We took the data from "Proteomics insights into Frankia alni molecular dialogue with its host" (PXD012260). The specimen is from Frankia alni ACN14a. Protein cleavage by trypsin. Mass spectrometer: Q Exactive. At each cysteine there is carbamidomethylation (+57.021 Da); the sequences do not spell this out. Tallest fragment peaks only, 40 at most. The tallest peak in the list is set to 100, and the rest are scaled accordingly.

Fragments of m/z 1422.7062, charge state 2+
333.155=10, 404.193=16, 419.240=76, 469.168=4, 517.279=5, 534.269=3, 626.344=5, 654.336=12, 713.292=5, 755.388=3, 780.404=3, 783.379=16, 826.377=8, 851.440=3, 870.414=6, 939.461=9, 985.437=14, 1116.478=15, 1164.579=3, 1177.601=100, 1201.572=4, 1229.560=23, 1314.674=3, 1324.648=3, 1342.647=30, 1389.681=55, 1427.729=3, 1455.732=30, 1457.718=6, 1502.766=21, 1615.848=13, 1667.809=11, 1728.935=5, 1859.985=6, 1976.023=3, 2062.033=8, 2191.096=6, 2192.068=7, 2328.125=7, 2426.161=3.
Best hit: GFQAIHESDMLLLPDPQTAFVDPFR
Posterior probability: 99%
Competing matches: -
PTMs: none | Molecular formula: C130H194N32O38S | Intensity explained: 91% | Backbone bonds with an ion: 16 of 24 | Source protein: Glutamine synthetase (glnA, Q0RFE4) | Observed mass: 2843.398 Da | Order not shown by the fragments: G1-Q3, P14-D15, P16-T18, F20-V21, P23-R25
Interpreted peaks: 1177.60 -> y_10, 419.24 -> y_3, 1389.68 -> y_12, 1342.65 -> b_12, 1455.73 -> b_13, 1229.56 -> b_11, 1502.77 -> y_13, 404.19 -> b_4, 783.38 -> b_7, 1116.48 -> b_10, 985.44 -> b_9, 1615.85 -> y_14, 654.34 -> b_6, 1667.81 -> b_15, 333.16 -> b_3, 2062.03 -> y_18, 2328.13 -> y_20, 1859.99 -> y_16, 870.41 -> b_8, 1728.94 -> y_15, 517.28 -> b_5, 626.34 -> a_6, 469.17 -> int(HESD), 1201.57 -> a_11, 534.27 -> y_4, 2426.16 -> b_22, 755.39 -> a_7, 851.44 -> y_7, 780.40 -> y_6, 1164.58 -> y_20²⁺, 1324.65 -> b_12-H2O, 1427.73 -> a_13